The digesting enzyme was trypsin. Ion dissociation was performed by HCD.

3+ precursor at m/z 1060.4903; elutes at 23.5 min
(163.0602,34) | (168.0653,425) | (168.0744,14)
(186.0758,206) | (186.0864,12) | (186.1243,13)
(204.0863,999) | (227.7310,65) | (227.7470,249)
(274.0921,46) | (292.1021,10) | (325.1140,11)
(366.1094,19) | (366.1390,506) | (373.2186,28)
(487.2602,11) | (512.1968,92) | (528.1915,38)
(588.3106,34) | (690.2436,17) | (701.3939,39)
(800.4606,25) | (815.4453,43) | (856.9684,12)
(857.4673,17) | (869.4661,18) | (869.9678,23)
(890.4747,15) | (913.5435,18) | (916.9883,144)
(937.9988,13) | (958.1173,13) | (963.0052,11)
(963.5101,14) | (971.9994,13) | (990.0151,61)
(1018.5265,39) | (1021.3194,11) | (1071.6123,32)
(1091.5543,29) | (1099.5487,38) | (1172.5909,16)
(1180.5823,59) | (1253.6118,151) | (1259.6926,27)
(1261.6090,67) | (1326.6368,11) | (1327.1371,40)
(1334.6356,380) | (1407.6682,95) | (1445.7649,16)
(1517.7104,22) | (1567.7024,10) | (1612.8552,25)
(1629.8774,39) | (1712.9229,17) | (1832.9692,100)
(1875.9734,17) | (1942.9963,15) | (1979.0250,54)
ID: GKANSTGTLVITNPTR, glycosylated (about 1550 Da of glycan, composition uncertain)
Probability correct: 90%
Ions assigned: {"373.2186": "y3", "487.2602": "y4", "588.3106": "y5", "701.3939": "y6", "800.4606": "y7", "913.5435": "y8", "1071.6123": "y10", "1259.6926": "y12", "186.1243": "b2", "168.0653": "ox HexNAc-2H2O", "186.0758": "ox HexNAc-H2O", "204.0863": "ox HexNAc", "366.1390": "ox HexHexNAc", "512.1968": "ox HexHexNAcFuc", "528.1915": "ox Hex2HexNAc", "815.4453": "Y0++", "916.9883": "Y1++", "990.0151": "Y1+Fuc++", "1018.5265": "Y2++", "1091.5543": "Y2+Fuc++", "1099.5487": "Y3++", "1180.5823": "Y4++", "1261.6090": "Y5++", "1629.8774": "Y0", "1832.9692": "Y1", "1979.0250": "Y1+Fuc", "186.0864": "internal-AN"}